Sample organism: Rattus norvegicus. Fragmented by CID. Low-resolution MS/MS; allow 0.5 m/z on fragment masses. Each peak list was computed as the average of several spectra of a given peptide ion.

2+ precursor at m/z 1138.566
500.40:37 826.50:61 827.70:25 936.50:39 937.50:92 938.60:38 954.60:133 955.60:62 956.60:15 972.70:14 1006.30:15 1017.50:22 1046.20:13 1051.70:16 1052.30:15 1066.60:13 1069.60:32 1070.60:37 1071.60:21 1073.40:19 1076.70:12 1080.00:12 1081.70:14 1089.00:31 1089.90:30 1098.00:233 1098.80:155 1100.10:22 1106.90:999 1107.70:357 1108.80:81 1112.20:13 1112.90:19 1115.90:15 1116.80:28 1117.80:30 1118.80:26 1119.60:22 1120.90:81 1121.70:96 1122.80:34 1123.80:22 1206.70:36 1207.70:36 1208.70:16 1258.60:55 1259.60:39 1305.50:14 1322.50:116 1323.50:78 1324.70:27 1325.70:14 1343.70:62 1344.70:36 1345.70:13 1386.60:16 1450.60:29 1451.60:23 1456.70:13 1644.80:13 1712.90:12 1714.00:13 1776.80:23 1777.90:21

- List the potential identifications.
  NAM(ox)WLSTIHHDQPTKPLDR 99%

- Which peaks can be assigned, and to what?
  500.40 [y4]; 826.50 [y7]; 936.50 [y8-18]; 937.50 [b16^2 or y8-17]; 954.60 [y8]; 955.60 [y8 isotope]; 1069.60 [y9]; 1070.60 [b9]; 1071.60 [b9 isotope]; 1206.70 [y10]; 1322.50 [b11]; 1323.50 [b11 isotope]; 1343.70 [y11]; 1344.70 [y11 isotope]; 1450.60 [b12]; 1451.60 [b12 isotope]; 1776.80 [b15]; 1777.90 [b15 isotope]

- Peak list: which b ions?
  b9, b11, b12 and b15.

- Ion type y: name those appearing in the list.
  y4, y7, y8, y9, y10 and y11.

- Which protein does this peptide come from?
  UDP-glucuronosyltransferase 2B15 (Ugt2b15, P36511), residues 442 to 460.